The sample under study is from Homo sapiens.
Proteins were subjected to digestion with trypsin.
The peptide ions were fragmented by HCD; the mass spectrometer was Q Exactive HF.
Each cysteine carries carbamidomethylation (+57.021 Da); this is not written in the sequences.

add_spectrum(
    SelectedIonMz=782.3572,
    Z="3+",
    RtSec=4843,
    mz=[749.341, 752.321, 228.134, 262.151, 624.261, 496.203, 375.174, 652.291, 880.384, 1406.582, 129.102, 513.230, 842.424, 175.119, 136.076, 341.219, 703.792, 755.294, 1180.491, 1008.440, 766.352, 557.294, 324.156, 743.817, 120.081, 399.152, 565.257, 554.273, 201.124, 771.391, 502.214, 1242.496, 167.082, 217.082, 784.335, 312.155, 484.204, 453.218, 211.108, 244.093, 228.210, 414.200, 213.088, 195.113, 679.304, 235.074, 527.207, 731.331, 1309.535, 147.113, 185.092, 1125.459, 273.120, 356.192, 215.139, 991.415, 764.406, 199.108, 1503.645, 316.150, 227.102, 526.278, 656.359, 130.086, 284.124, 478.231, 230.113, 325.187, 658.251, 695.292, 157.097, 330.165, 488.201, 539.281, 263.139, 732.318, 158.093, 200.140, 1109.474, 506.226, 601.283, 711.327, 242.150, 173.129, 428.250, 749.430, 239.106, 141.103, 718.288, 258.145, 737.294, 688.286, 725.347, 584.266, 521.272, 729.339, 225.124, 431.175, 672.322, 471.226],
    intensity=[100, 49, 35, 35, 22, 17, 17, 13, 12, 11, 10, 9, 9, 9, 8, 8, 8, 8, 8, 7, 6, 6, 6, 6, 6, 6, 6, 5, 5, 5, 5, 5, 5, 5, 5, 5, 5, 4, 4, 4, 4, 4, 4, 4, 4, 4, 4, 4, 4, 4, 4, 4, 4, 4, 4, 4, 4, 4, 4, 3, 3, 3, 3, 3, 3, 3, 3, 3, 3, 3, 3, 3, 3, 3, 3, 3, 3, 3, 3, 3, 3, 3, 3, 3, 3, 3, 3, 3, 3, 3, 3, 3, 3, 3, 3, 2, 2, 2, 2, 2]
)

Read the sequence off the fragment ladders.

The precursor ion at m/z 782.3572 carries charge 3+, so its neutral mass is 2344.050 Da.

Start at 19.018 (water plus a proton) and follow the y series from the C-terminus:
y1 175.119: +156.101 = R
y2 262.151: +87.032 = S
y4 478.231: +216.080 = a gap (could be D + T, or E + S, in either order)
y5 565.257: +87.026 = S
y6 652.291: +87.034 = S
y7 749.341: +97.050 = P
y8 880.384: +131.043 = M
y9 1008.440: +128.056 = Q
y11 1180.491: +172.051 = a gap (could be D + G, in either order)
y12 1309.535: +129.044 = E
y13 1406.582: +97.047 = P
y14 1503.645: +97.063 = P
MH+ exceeds the last y ion by 841.41, corresponding to a stretch of undetermined residues

With a proton (1.007) as the starting point, the b ladder from the N-terminus reads:
b2 228.134: +227.127 = a gap (could be A + R, or L/I + N, or Q + V, in either order)
b3 341.219: +113.085 = L/I
b4 428.250: +87.031 = S
b5 557.294: +129.044 = E
b6 656.359: +99.065 = V
b7 771.391: +115.032 = D
b8 842.424: +71.033 = A

Result: (227.127 Da)LSEVDAPPE(172.051 Da)QMPSS(216.080 Da)SR, incomplete where a mass is shown. L stands for leucine or isoleucine, which have the same mass.

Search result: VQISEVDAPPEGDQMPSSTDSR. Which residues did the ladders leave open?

The gap of 227.127 is VQ, calculated 227.127.
The gap of 172.051 is GD, calculated 172.048.
The gap of 216.080 is TD, calculated 216.075.
The whole peptide comes to 2344.049 Da, against 2344.050 measured.

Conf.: confident, 99%
Peak assignments:
175.119 → y1
262.151 → y2
478.231 → y4
565.257 → y5
652.291 → y6
749.341 → y7
375.174 → y7++
880.384 → y8
1008.440 → y9
1180.491 → y11
1309.535 → y12
1406.582 → y13
703.792 → y13++
1503.645 → y14
752.321 → y14++
228.134 → b2
341.219 → b3
428.250 → b4
557.294 → b5
656.359 → b6
771.391 → b7
842.424 → b8
158.093 → y1-NH3
731.331 → y7-H2O
732.318 → y7-NH3
991.415 → y9-NH3
695.292 → y13-NH3++
743.817 → y14-NH3++
211.108 → b2-NH3
539.281 → b5-H2O
200.140 → a2
157.097 → internal PS-CO
167.082 → internal PS-H2O
173.129 → internal IS-CO
185.092 → internal PS
195.113 → internal PP
199.108 → internal PE-CO
201.124 → internal IS
217.082 → internal SE
227.102 → internal PE
242.150 → internal QI
244.093 → internal DQ
284.124 → internal DAP
312.155 → internal ISE-H2O
316.150 → internal SEV
324.156 → internal PPE
330.165 → internal ISE
399.152 → internal PEGD
431.175 → internal SEVD
488.201 → internal PSSTD
496.203 → internal PPEGD
527.207 → internal PEGDQ
624.261 → internal PPEGDQ
658.251 → internal PEGDQM